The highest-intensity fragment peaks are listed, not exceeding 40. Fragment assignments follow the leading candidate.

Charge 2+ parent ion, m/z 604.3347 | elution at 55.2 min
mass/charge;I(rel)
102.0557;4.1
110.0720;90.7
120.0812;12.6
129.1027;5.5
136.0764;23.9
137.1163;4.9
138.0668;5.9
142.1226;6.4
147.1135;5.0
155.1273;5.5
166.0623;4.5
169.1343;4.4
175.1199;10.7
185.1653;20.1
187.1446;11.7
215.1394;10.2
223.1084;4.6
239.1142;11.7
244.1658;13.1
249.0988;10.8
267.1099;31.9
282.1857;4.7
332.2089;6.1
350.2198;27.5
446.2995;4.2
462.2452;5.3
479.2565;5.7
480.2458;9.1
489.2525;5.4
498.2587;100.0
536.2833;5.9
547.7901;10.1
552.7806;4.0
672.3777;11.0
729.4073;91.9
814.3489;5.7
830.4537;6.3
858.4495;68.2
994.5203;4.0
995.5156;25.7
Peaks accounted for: 175.12 is y1 +R; 462.25 is y3 +TW; 672.38 is y5 +PL; 729.41 is y6 +G; 858.45 is y7 +E; 995.52 is y8 +H; 498.26 is y8++; 547.79 is y9++ +V; 350.22 is b3 +LVH; 479.26 is b4 +E; 536.28 is b5 +G; 489.25 is y8-H2O++; 332.21 is b3-H2O; 185.17 is a2; 187.14 is internal LT-CO; 215.14 is internal LT; 239.11 is internal HE-CO; 249.10 is internal HE-H2O; 267.11 is internal HE; 102.06 is immonium E; 110.07 is immonium H
Leading candidate: LVHEGPLTWR (99%)
Chemical formula: C56H86N16O14; Precursor error: +3.2 ppm; Explained intensity: 81%; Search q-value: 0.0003; Source protein: Rho guanine nucleotide exchange factor 1 (ARHGEF1, Q92888); Organism: Homo sapiens; Observed mass: 1206.655 Da

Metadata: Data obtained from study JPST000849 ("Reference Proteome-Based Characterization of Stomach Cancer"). The sample originates from Homo sapiens. Sample conditions: strain: SNU-16; material: cells; health: stomach cancer; fraction: fraction 6. Proteins were proteolysed with trypsin. The peptide ions were fragmented by HCD; the mass spectrometer was Q Exactive.